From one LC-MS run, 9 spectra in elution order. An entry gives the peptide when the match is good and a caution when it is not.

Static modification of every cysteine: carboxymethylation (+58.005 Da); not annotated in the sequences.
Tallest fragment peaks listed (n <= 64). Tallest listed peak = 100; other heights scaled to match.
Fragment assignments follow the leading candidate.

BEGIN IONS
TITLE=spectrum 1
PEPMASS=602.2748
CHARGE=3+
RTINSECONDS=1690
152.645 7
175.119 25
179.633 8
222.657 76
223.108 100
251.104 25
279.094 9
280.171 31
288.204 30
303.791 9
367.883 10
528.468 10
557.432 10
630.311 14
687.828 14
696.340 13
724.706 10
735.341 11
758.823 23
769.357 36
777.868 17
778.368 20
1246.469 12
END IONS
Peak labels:
- y1, 175.119
- y3^2+, 222.657
- y4^2+, 280.171
- y11^2+, 696.340
- y12^2+, 777.868
- b2, 251.104
- b10, 1246.469
- y10-NH3^2+, 630.311
- y11-NH3^2+, 687.828
- y12-NH3^2+, 769.357
- a2, 223.108
- y12^2+ isotope, 778.368
Interpretation: SYYDTSREEN[Deamidated]DIRR
ID confidence: 85%
Monoisotopic mass: 1803.8024 Da

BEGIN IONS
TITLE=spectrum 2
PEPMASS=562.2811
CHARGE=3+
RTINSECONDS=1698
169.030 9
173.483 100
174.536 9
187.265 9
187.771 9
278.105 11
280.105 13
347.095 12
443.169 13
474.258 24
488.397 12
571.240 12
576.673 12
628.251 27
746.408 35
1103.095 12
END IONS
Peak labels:
- y4, 474.258
- y7, 746.408
- b2, 280.105
- b3, 443.169
- b5, 628.251
Interpretation: [Formyl]-HNYQGPTIGSKPTEK
ID confidence: 35%

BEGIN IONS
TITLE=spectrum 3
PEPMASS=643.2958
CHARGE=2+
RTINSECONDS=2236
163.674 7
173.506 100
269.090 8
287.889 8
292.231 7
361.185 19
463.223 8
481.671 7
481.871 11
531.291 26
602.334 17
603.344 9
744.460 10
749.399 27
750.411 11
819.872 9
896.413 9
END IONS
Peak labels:
- y3, 361.185
- y5, 531.291
- y6, 602.334
- y7, 749.399
Interpretation: SGGSTM[Oxidation]FAGIADR
ID confidence: 90%
Monoisotopic mass: 1284.5769 Da

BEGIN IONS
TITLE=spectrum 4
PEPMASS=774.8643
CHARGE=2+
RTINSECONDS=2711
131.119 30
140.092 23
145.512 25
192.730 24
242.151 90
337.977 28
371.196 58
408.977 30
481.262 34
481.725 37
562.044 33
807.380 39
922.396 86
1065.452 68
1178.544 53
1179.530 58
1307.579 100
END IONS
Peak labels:
- y6, 807.380
- y7, 922.396
- y8, 1065.452
- y9, 1178.544
- y10, 1307.579
- b2, 242.151
- b3, 371.196
Interpretation: IQELE[Methyl]DTCEQLR
ID confidence: 40%

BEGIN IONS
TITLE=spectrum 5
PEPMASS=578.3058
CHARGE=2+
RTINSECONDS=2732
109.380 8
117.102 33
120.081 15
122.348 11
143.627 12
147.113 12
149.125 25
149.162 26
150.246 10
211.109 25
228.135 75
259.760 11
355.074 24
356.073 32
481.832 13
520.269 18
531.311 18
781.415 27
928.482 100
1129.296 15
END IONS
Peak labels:
- y1, 147.113
- y4, 531.311
- y6, 781.415
- y7, 928.482
- b2, 228.135
- b2-NH3, 211.109
- immonium F, 120.081
Interpretation: VQFSYE[Methyl]QLK
ID confidence: 85%
Monoisotopic mass: 1154.5972 Da

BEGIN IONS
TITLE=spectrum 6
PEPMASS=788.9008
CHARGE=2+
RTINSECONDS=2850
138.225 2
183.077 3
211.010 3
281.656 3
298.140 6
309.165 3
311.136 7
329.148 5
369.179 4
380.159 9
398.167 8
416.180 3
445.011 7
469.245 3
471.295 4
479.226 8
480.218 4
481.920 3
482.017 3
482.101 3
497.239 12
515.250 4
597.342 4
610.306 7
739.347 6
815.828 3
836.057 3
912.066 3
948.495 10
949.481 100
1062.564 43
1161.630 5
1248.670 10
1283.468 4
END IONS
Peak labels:
- y6, 739.347
- y8, 949.481
- y9, 1062.564
- y10, 1161.630
- y11, 1248.670
- b3, 329.148
- b4, 416.180
- b5, 515.250
- b2-H2O, 183.077
- b3-H2O, 311.136
- b4-H2O, 398.167
- b5-H2O, 497.239
Interpretation: EAQSVIPLQ[Deamidated]YGTNR
ID confidence: 85%
Monoisotopic mass: 1575.7893 Da

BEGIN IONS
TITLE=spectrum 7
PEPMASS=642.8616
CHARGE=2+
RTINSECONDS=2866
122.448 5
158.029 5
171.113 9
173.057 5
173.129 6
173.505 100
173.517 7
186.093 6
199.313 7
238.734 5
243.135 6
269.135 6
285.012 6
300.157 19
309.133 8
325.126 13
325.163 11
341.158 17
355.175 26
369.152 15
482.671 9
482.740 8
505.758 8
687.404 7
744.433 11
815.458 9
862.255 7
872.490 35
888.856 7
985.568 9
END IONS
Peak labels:
- y7, 687.404
- y8, 744.433
- y9, 815.458
- y10, 872.490
- y11, 985.568
- b2, 171.113
- b3, 300.157
Interpretation: LGELGAGN[Deamidated]GGVVLK
ID confidence: 80%

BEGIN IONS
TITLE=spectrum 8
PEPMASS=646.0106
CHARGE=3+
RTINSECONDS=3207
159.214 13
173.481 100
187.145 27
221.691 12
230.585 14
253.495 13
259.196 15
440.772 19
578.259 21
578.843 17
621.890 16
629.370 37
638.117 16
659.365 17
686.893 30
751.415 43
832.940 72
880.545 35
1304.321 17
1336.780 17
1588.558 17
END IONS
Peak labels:
- y7, 880.545
- y7^2+, 440.772
- y9^2+, 578.843
- y10^2+, 629.370
- y11^2+, 686.893
- y12^2+, 751.415
- b14^2+, 832.940
Interpretation: SALYEDTYIPE[Methyl]VIRPR
ID confidence: 30%

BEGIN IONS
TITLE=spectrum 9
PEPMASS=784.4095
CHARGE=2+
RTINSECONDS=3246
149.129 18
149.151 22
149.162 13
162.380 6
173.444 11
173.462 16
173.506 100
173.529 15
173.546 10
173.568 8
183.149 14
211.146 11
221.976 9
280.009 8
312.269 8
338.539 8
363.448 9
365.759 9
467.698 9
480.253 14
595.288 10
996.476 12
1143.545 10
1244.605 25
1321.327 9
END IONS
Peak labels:
- y4, 480.253
- y5, 595.288
- y9, 996.476
- y10, 1143.545
- y11, 1244.605
- b2, 211.146
- a2, 183.149
Interpretation: IPITFTNSVN[Deamidated]GFTR
ID confidence: 90%
Monoisotopic mass: 1566.8042 Da

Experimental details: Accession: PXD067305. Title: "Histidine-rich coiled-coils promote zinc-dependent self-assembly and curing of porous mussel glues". The sample under study is from Mytilus edulis. The study examines a histidine-rich mussel foot protein (mefp-12) and its role in zinc-dependent assembly and curing of mussel adhesive plaques. Gel bands of mussel glue proteins were analysed by proteomics to identify proteins. The peptides come from proteins digested with trypsin. Spectra from Orbitrap Fusion.